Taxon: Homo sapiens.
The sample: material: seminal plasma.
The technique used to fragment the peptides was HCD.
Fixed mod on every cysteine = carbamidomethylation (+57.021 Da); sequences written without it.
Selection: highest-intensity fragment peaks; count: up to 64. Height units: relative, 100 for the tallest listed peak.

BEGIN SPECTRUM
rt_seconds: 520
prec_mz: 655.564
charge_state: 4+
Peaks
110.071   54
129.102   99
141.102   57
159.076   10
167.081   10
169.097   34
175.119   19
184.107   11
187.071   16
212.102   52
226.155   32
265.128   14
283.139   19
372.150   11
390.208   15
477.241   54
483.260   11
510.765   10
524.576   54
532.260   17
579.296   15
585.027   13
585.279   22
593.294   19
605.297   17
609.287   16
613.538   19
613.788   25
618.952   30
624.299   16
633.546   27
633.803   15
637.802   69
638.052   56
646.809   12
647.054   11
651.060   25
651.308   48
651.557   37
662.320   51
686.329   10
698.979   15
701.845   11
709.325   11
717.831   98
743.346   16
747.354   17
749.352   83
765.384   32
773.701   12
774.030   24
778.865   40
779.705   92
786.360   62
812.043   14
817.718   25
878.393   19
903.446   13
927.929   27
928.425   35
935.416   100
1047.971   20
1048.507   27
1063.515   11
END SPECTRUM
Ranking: {"APNPKQEPWHGENAKGESGQSTNR": "99%"}
Modifications: none | Chemical formula: C109H167N37O39 | Intensity explained: 83% | Bond coverage: 18 of 23 | Protein's organism: Homo sapiens | Neutral mass: 2618.227 Da
Assigned peaks:
175.119  y1
390.208  y3
477.241  y4
605.297  y5
662.320  y6
749.352  y7
878.393  y8
935.416  y9
1063.515  y10
532.260  y10^2
717.831  y14^2
786.360  y15^2
524.576  y15^3
927.929  y17^2
618.952  y17^3
747.354  y20^3
779.705  y21^3
585.027  y21^4
817.718  y22^3
613.538  y22^4
637.802  y23^4
169.097  b2
283.139  b3
765.384  b7
593.294  b10^2
686.329  b12^2
743.346  b13^2
778.865  b14^2
624.299  b17^3
709.325  y14-NH3^2
1047.971  y19-NH3^2
265.128  b3-H2O
141.102  a2
651.060  precursor-H2O^4
651.308  precursor-NH3^4
159.076  int(GE-CO)
184.107  int(PN-CO)
187.071  int(GE)
212.102  int(PN)
226.155  int(PK)
372.150  int(GENA)
110.071  imm H
585.279  y21^4 13C
613.788  y22^4 13C
638.052  y23^4 13C
651.557  precursor-NH3^4 13C
928.425  y17^2 13C